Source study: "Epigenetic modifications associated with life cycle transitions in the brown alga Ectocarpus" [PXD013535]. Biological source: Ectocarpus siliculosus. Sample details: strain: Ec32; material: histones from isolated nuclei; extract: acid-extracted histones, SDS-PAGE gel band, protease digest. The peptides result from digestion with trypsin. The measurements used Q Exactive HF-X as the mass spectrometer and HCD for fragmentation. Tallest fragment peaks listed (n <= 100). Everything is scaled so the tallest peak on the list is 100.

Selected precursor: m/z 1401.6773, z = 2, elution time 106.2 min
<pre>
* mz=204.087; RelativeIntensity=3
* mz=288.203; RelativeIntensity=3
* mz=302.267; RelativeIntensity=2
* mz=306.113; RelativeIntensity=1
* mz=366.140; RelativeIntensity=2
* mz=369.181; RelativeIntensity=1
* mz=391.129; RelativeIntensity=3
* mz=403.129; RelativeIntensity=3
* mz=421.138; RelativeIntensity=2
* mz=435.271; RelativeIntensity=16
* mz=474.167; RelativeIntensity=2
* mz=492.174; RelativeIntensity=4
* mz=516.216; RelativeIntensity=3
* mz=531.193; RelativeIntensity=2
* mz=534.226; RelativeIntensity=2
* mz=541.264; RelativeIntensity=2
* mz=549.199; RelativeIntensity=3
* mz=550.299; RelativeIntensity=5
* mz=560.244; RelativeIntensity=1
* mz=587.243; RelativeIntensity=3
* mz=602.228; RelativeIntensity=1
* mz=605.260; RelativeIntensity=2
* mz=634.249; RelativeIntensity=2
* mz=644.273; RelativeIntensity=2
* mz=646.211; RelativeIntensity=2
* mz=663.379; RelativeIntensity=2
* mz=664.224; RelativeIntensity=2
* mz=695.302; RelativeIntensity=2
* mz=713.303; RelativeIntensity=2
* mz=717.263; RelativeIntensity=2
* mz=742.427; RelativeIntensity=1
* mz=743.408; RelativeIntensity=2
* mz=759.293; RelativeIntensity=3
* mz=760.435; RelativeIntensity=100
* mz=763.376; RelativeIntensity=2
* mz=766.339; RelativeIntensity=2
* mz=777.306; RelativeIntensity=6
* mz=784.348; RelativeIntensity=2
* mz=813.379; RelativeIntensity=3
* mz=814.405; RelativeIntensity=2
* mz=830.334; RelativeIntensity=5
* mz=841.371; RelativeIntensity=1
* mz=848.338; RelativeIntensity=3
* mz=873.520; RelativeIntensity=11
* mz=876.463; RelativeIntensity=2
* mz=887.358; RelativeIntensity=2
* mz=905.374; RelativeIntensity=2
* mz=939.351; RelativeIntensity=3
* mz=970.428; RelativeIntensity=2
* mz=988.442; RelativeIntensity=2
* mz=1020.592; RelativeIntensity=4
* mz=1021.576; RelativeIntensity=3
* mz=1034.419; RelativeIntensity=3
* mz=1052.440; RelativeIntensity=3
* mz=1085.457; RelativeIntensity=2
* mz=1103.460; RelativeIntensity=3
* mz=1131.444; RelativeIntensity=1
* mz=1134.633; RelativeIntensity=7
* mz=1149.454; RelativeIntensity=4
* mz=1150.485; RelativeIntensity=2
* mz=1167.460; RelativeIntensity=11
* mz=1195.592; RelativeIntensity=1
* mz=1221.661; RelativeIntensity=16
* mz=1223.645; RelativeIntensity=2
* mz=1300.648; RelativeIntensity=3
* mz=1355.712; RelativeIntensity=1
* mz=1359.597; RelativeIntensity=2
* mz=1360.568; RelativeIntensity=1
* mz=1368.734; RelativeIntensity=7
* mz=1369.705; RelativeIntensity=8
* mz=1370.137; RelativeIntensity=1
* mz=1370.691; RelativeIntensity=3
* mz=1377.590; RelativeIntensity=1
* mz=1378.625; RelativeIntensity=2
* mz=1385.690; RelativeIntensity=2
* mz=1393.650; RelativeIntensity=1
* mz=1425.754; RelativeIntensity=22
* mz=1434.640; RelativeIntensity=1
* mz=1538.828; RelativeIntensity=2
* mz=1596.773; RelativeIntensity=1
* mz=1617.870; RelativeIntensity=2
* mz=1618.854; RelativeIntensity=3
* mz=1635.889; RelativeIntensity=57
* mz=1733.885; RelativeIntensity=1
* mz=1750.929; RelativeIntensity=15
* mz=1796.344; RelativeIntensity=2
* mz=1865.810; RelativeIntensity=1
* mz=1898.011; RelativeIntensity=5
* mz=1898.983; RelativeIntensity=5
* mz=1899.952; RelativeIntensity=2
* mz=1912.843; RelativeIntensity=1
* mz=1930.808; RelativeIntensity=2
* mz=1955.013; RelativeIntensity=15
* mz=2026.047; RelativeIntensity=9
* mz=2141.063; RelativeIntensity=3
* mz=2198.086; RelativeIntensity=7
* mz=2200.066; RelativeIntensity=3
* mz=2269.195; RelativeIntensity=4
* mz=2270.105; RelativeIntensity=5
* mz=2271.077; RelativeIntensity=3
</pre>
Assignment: LDGTM(ox)AGDAGFDPLGFSNFIPLDFLR 99%
Mods: oxidation on M5
Monoisotopic mass: 2801.3371 Da
Explained intensity: 78%
Cleavages seen: 20 of 25
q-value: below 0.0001
Neutral mass: 2801.340 Da
Interpreted peaks: y2 +LR 288.203, y3 +F 435.271, y4 +D 550.299, y5 +L 663.379, y6 +P 760.435, y7 +I 873.520, y8 +F 1020.592, y9 +N 1134.633, y10 +S 1221.661, y11 +F 1368.734, y12 +G 1425.754, y13 +L 1538.828, y14 +P 1635.889, y15 +D 1750.929, y16 +F 1898.011, y17 +G 1955.013, y18 +A 2026.047, y19 +D 2141.063, y20 +G 2198.086, b5 534.226, b6 +A 605.260, b8 +GD 777.306, b9 +A 848.338, b10 +G 905.374, b11 +F 1052.440, b12 +D 1167.460, b14 +PL 1377.590, b15 +G 1434.640, y6-H2O 742.427, y6-NH3 743.408, y14-H2O 1617.870, y14-NH3 1618.854, y15-NH3 1733.885, b4-H2O 369.181, b5-H2O 516.216, b6-CH4SO 541.264, b6-H2O 587.243, b7-H2O 644.273, b8-H2O 759.293, b9-CH4SO 784.348, b9-H2O 830.334, b10-CH4SO 841.371, b10-H2O 887.358, b11-CH4SO 988.442, b11-H2O 1034.419, b12-CH4SO 1103.460, b12-H2O 1149.454, b14-H2O 1359.597, b19-NH3 1912.843, internal GTM(ox) 306.113, internal M(ox)AGD 391.129, internal DGTM(ox) 421.138